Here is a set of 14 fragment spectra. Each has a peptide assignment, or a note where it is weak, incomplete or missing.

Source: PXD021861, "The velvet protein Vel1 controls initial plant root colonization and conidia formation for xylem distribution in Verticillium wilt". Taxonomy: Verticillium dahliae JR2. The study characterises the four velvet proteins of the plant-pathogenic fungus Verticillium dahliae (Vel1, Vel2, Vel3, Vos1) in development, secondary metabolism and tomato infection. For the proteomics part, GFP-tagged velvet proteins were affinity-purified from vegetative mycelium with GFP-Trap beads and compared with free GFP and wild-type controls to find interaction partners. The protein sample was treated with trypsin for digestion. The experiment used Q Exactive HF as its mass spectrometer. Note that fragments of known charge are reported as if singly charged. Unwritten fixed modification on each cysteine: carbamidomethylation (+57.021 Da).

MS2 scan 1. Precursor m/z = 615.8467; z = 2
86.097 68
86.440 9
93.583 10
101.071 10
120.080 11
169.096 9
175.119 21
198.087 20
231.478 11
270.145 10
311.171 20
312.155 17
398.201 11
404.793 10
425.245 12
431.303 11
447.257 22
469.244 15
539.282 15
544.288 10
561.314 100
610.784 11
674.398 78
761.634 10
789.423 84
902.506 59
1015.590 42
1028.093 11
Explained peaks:
175.119,y1
561.314,y5
674.398,y6
789.423,y7
902.506,y8
1015.590,y9
544.288,y5-NH3
198.087,b2-H2O
311.171,b3-H2O
312.155,b3-NH3
539.282,b5-H2O
101.071,a1
169.096,PA internal
86.097,Imm-L/I
120.080,Imm-F
Leading candidate: QSIIDLPAAFR 99%
Theoretical neutral mass: 1229.6768 Da

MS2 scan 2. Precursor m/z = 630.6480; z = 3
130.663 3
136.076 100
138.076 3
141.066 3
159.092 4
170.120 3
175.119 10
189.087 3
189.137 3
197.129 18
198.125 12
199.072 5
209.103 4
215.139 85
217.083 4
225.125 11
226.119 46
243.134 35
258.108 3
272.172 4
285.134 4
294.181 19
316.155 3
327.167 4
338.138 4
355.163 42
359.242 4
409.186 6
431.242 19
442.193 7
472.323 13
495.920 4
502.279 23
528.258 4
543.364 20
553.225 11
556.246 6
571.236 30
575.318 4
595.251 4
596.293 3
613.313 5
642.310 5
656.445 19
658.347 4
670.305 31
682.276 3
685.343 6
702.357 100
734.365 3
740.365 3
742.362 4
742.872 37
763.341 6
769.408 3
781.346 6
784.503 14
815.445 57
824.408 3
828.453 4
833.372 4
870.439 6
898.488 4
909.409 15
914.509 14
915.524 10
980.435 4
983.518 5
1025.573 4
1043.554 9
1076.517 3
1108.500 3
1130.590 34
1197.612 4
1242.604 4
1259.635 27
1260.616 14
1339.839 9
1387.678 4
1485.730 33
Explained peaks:
294.181,y2
431.242,y3
502.279,y4
702.357,y6
815.445,y7
914.509,y8
1043.554,y9
1130.590,y10
1387.678,y12
742.872,y13^2
824.408,y14^2
243.134,b2
1259.635,b11
613.313,y5-H2O
685.343,y6-NH3
734.365,y13-NH3^2
225.125,b2-H2O
1242.604,b11-NH3
215.139,a2
189.087,ES-CO internal
198.125,PQ-CO internal
199.072,ES-H2O internal
209.103,AH internal
217.083,ES internal
226.119,PQ internal
258.108,QE internal
285.134,HF internal
355.163,PQE internal
409.186,AEAH internal
442.193,PQES internal
571.236,PQESE internal
670.305,PQESEV internal
136.076,Imm-Y
Leading candidate: ELYPQESEVIAEAHFK 99%
Theoretical neutral mass: 1888.9207 Da

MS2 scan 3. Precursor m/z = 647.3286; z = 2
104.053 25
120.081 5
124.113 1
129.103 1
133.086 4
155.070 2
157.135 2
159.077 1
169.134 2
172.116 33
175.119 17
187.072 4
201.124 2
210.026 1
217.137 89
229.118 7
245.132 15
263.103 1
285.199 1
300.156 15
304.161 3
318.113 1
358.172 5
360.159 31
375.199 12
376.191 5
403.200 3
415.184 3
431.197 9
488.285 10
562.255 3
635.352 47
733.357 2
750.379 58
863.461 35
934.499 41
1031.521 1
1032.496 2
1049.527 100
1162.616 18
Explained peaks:
175.119,y1
304.161,y2
375.199,y3
488.285,y4
635.352,y5
750.379,y6
863.461,y7
934.499,y8
1049.527,y9
1162.616,y10
245.132,b2
360.159,b3
431.197,b4
358.172,y3-NH3
733.357,y6-NH3
1031.521,y9-H2O
1032.496,y9-NH3
217.137,a2
403.200,a4
159.077,DA-CO internal
187.072,DA internal
201.124,LD-CO internal
229.118,LD internal
263.103,DF internal
300.156,LDA internal
415.184,DALD internal
104.053,Imm-M
120.081,Imm-F
Leading candidate: MLDALDFIAER 99%
Theoretical neutral mass: 1292.6435 Da

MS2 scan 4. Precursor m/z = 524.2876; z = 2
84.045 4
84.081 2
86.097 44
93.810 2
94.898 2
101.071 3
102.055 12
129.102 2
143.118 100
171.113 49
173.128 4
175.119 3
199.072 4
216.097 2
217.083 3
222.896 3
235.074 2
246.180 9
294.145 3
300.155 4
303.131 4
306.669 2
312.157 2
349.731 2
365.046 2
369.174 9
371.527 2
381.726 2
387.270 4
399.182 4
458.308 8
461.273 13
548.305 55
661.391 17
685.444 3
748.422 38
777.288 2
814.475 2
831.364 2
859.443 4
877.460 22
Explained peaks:
246.180,y2
461.273,y4
548.305,y5
661.391,y6
748.422,y7
877.460,y8
171.113,b2
300.155,b3
129.102,y1-H2O
859.443,y8-H2O
369.174,b4-H2O
143.118,a2
199.072,ES-H2O internal
216.097,SQ internal
217.083,ES internal
303.131,SSQ internal
84.045,Imm-E-H2O
84.081,Imm-K-NH3
86.097,Imm-L/I
101.071,Imm-Q
102.055,Imm-E
Leading candidate: GLESISSQVK 99%
Theoretical neutral mass: 1046.5608 Da

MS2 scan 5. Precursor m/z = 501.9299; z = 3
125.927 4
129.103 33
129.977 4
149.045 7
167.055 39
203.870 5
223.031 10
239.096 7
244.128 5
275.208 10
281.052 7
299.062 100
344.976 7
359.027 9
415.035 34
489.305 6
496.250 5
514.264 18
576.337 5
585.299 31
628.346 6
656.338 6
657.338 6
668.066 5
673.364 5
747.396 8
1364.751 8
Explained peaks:
275.208,y2
489.305,y4
576.337,y5
747.396,y7
514.264,b6
585.299,b7
656.338,b8
129.103,y1-H2O
628.346,a8
244.128,AAT internal
Leading candidate: KGAADAAATGNSVDKK 90%
Theoretical neutral mass: 1502.7689 Da

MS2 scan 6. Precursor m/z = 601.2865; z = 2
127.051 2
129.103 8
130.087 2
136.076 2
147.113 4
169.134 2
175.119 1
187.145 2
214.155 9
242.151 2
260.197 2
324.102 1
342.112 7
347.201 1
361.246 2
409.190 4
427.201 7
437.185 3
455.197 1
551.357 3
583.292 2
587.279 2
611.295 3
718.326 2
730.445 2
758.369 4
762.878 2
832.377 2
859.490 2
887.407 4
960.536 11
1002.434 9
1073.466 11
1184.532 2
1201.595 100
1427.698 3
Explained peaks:
175.119,y1
611.295,y4
758.369,y5
887.407,y6
1002.434,y7
1073.466,y8
136.076,Imm-Y
Leading candidate: KADEFYCLR 90%
Theoretical neutral mass: 1200.5597 Da

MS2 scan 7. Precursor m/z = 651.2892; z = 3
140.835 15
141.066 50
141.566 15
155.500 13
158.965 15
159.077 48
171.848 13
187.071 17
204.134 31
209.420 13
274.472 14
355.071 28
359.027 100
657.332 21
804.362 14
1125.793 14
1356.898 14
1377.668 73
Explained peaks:
204.134,y2
1377.668,y13
804.362,y15^2
159.077,b2
141.066,b2-H2O
187.071,GE internal
Leading candidate: GTGEDDPDTSKADIM[+15.9949]AQGK 60%

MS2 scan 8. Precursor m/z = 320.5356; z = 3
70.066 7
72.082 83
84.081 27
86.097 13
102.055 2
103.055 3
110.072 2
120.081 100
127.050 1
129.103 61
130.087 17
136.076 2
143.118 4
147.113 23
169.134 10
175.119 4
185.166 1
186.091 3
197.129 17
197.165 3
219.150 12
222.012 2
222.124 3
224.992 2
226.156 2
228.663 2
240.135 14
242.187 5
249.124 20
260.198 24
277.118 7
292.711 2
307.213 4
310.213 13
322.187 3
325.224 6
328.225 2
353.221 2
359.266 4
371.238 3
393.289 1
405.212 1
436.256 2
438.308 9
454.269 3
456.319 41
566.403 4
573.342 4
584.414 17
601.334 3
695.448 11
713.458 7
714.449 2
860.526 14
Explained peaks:
147.113,y1
260.198,y2
359.266,y3
456.319,y4
228.663,y4^2
584.414,y5
292.711,y5^2
713.458,y6
860.526,y7
601.334,b5
129.103,y1-H2O
130.087,y1-NH3
242.187,y2-H2O
438.308,y4-H2O
695.448,y6-H2O
219.150,a2
573.342,a5
169.134,PV-CO internal
197.129,PV internal
226.156,KP internal
249.124,FE-CO internal
277.118,FE internal
310.213,PVL internal
325.224,KPV internal
405.212,FEK internal
454.269,EKPV internal
70.066,Imm-P
72.082,Imm-V
84.081,Imm-K-NH3
86.097,Imm-L/I
102.055,Imm-E
120.081,Imm-F
Leading candidate: VFEKPVLK 99%
Theoretical neutral mass: 958.5852 Da

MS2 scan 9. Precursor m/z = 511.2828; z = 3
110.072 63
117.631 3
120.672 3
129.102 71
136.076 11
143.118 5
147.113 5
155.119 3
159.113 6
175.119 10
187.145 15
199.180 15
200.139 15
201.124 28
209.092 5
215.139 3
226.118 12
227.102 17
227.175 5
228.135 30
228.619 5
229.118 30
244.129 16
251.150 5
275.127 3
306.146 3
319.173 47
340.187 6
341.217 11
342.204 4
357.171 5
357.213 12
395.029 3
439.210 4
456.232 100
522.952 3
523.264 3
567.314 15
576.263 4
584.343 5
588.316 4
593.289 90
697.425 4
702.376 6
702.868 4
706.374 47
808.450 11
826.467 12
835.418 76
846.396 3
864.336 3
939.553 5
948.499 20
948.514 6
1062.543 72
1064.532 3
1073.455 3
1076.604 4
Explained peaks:
175.119,y1
319.173,y3
456.232,y4
228.619,y4^2
593.289,y5
706.374,y6
835.418,y7
948.499,y8
1062.543,y9
588.316,y10^2
702.376,y12^2
244.129,b2
357.213,b3
584.343,b5
697.425,b6
826.467,b7
939.553,b8
1076.604,b9
439.210,y4-NH3
576.263,y5-NH3
523.264,y9-NH3^2
226.118,b2-H2O
227.102,b2-NH3
340.187,b3-NH3
567.314,b5-NH3
808.450,b7-H2O
199.180,LI-CO internal
200.139,IN-CO internal
201.124,DL-CO internal
227.175,LI internal
228.135,IN internal
229.118,DL internal
251.150,IH internal
275.127,HH internal
341.217,LIN internal
342.204,DLI internal
110.072,Imm-H
Leading candidate: KDLINIEIHHGSR 99%
Theoretical neutral mass: 1530.8267 Da

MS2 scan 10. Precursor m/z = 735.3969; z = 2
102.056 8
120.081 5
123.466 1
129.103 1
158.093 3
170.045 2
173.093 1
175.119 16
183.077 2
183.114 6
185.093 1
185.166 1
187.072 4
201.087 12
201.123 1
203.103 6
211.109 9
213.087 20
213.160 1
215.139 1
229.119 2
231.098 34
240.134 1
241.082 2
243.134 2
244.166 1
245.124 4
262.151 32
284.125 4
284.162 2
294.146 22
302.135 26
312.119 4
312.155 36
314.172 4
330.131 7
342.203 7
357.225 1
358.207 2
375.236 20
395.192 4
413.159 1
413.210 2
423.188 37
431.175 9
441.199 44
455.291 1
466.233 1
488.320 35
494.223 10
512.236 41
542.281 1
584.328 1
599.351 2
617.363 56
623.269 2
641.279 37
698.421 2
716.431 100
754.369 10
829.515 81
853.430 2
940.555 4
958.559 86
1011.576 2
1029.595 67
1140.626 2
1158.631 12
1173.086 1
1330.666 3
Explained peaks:
175.119,y1
262.151,y2
375.236,y3
488.320,y4
617.363,y5
716.431,y6
829.515,y7
958.559,y8
1029.595,y9
1158.631,y10
211.109,b2
312.155,b3
441.199,b4
512.236,b5
641.279,b6
754.369,b7
853.430,b8
158.093,y1-NH3
245.124,y2-NH3
357.225,y3-H2O
358.207,y3-NH3
599.351,y5-H2O
698.421,y6-H2O
940.555,y8-H2O
1011.576,y9-H2O
1140.626,y10-H2O
294.146,b3-H2O
423.188,b4-H2O
494.223,b5-H2O
623.269,b6-H2O
183.114,a2
284.162,a3
173.093,EA-CO internal
183.077,EA-H2O internal
185.166,IV-CO internal
201.087,EA internal
201.123,VT internal
203.103,TE-CO internal
213.087,TE-H2O internal
213.160,IV internal
215.139,EI-CO internal
229.119,VE internal
231.098,TE internal
243.134,EI internal
284.125,TEA-H2O internal
302.135,TEA internal
312.119,EAE-H2O internal
314.172,AEI internal
330.131,EAE internal
342.203,EIV internal
431.175,TEAE internal
455.291,IVEL internal
102.056,Imm-E
Leading candidate: [-17.0265]-QVTEAEIVELISR 99%
Theoretical neutral mass: 1468.7773 Da

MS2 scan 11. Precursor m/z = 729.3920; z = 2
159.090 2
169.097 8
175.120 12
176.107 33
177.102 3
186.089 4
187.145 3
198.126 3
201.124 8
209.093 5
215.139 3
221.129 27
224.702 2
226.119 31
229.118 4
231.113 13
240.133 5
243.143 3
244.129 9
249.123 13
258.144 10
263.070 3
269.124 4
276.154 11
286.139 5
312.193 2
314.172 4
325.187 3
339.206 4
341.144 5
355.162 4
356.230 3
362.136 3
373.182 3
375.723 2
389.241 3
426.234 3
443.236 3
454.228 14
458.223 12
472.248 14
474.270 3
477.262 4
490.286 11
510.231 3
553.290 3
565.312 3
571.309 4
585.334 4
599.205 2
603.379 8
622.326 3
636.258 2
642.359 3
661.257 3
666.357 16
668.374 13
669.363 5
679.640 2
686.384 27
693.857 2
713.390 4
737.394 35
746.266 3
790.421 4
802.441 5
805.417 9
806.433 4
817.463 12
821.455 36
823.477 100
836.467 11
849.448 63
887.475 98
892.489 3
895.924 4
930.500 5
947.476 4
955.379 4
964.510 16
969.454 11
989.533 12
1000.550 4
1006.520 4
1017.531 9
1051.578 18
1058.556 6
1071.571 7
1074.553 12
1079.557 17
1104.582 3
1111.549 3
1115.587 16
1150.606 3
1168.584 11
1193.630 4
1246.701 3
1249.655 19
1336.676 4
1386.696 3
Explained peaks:
175.120,y1
790.421,y7
887.475,y8
1000.550,y9
1115.587,y10
244.129,b3
458.223,b5
571.309,b6
668.374,b7
443.236,y4-CH4SO
823.477,y8-CH4SO
226.119,b3-H2O
325.187,b4-H2O
553.290,b6-H2O
314.172,VVD internal
Leading candidate: GSVVDIPALVNAM[+15.9949]R 90%
Theoretical neutral mass: 1456.7708 Da

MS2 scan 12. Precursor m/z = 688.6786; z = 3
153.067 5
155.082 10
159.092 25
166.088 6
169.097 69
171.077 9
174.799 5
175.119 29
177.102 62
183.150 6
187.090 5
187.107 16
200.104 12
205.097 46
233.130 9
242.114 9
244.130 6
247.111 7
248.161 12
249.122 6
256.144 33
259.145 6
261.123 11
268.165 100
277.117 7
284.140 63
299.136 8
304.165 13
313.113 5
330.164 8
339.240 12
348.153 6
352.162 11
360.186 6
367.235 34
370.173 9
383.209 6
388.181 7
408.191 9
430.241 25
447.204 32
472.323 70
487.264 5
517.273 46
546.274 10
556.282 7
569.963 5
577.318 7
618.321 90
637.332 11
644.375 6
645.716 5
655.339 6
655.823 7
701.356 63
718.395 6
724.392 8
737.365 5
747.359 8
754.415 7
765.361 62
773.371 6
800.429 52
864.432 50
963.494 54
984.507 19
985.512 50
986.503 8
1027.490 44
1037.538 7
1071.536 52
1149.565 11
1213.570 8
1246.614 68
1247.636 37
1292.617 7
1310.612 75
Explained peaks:
175.119,y1
430.241,y4
517.273,y5
259.145,y5^2
618.321,y6
765.361,y7
864.432,y8
1027.490,y9
1213.570,y10
1310.612,y11
655.823,y11^2
200.104,b3
388.181,b5
556.282,b7
655.339,b8
754.415,b9
1037.538,b11
701.356,y7-CH4SO
747.359,y7-H2O
800.429,y8-CH4SO
963.494,y9-CH4SO
1149.565,y10-CH4SO
1292.617,y11-H2O
370.173,b5-H2O
637.332,b8-H2O
360.186,a5
242.114,SGP internal
268.165,PAV internal
367.235,PAVV internal
383.209,VPW internal
447.204,PWY internal
546.274,VPWY internal
159.092,Imm-W
Leading candidate: AGASTPAVVPWYVM[+15.9949]TSGPTR 99%
Theoretical neutral mass: 2063.0146 Da

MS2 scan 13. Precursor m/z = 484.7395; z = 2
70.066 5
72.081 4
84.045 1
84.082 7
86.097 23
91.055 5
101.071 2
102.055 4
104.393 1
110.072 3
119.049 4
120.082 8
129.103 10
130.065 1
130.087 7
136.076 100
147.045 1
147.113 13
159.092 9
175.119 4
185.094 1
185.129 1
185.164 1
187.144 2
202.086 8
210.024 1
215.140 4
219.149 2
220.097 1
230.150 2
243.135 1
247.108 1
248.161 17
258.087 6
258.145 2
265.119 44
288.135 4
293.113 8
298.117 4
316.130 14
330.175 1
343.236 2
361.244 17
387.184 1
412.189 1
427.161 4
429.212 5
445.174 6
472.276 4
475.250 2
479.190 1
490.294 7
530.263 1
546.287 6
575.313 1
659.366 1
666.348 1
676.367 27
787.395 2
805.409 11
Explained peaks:
147.113,y1
248.161,y2
361.244,y3
676.367,y5
805.409,y6
293.113,b2
479.190,b3
129.103,y1-H2O
130.087,y1-NH3
230.150,y2-H2O
343.236,y3-H2O
472.276,y4-H2O
330.175,y5-NH3^2
787.395,y6-H2O
265.119,a2
187.144,LT-CO internal
215.140,LT internal
243.135,EL internal
288.135,EW-CO internal
298.117,EW-H2O internal
316.130,EW internal
427.161,EWE-H2O internal
429.212,WEL internal
445.174,EWE internal
530.263,WELT internal
84.045,Imm-E-H2O
84.082,Imm-K-NH3
86.097,Imm-L/I
102.055,Imm-E
136.076,Imm-Y
159.092,Imm-W
Leading candidate: YEWELTK 99%
Theoretical neutral mass: 967.4651 Da

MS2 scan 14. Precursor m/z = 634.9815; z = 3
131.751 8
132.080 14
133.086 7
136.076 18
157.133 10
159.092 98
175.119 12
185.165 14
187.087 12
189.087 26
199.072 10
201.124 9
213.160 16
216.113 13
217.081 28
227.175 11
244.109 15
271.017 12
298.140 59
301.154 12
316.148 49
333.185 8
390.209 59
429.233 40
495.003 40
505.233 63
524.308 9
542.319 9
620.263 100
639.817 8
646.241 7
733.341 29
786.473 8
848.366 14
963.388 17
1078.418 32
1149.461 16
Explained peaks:
175.119,y1
333.185,y3
390.209,y4
505.233,y5
620.263,y6
733.341,y7
848.366,y8
963.388,y9
1078.418,y10
1149.461,y11
217.081,b2
316.148,b3
429.233,b4
542.319,b5
199.072,b2-H2O
298.140,b3-H2O
524.308,b5-H2O
189.087,a2
185.165,VL-CO internal
201.124,TV internal
213.160,VL internal
227.175,LI internal
Leading candidate: DTVLIVLADDDLDDGSAR 99%
Theoretical neutral mass: 1901.9218 Da